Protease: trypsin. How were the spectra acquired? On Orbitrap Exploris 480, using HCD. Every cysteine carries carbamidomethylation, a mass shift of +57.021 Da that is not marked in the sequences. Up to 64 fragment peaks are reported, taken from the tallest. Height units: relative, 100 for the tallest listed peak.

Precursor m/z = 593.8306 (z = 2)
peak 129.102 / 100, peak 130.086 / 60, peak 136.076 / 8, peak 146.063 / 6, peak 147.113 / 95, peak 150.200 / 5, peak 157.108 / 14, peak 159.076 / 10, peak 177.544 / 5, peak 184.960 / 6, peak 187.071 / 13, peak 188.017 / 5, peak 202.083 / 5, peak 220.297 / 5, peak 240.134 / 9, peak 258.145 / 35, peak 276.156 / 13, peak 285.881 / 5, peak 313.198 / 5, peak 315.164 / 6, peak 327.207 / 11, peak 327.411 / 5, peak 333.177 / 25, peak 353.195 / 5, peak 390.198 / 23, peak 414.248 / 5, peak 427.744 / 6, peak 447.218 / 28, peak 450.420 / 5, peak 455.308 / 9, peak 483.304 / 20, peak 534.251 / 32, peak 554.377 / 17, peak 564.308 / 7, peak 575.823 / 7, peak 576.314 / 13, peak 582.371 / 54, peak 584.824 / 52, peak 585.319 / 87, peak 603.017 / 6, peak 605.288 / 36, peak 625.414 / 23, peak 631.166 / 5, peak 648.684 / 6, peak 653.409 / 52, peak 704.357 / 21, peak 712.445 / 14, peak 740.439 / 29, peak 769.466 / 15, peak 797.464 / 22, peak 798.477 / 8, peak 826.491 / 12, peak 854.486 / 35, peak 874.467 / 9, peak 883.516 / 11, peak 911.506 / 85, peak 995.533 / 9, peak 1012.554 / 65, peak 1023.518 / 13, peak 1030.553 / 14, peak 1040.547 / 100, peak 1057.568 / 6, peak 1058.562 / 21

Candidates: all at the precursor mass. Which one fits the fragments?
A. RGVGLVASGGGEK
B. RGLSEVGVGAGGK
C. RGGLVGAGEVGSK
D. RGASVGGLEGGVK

Candidate A.

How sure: very high
Ions assigned: [(129.102, "y1-H2O"), (130.086, "y1-NH3"), (147.113, "y1"), (159.076, "AS internal"), (187.071, "GE internal"), (202.083, "SGG internal"), (258.145, "y2-H2O"), (276.156, "y2"), (313.198, "b3"), (315.164, "y3-H2O"), (327.207, "b7^2+"), (333.177, "y3"), (353.195, "b4-NH3"), (390.198, "y4"), (427.744, "b10^2+"), (447.218, "y5"), (455.308, "a5"), (483.304, "b5"), (534.251, "y6"), (554.377, "a6"), (582.371, "b6"), (584.824, "prec-H2O^2+"), (585.319, "prec-NH3^2+"), (605.288, "y7"), (625.414, "a7"), (653.409, "b7"), (704.357, "y8"), (712.445, "a8"), (740.439, "b8"), (769.466, "a9"), (797.464, "b9"), (826.491, "a10"), (854.486, "b10"), (874.467, "y10"), (883.516, "a11"), (911.506, "b11"), (1012.554, "a12"), (1023.518, "b12-NH3"), (1030.553, "y12"), (1040.547, "b12")]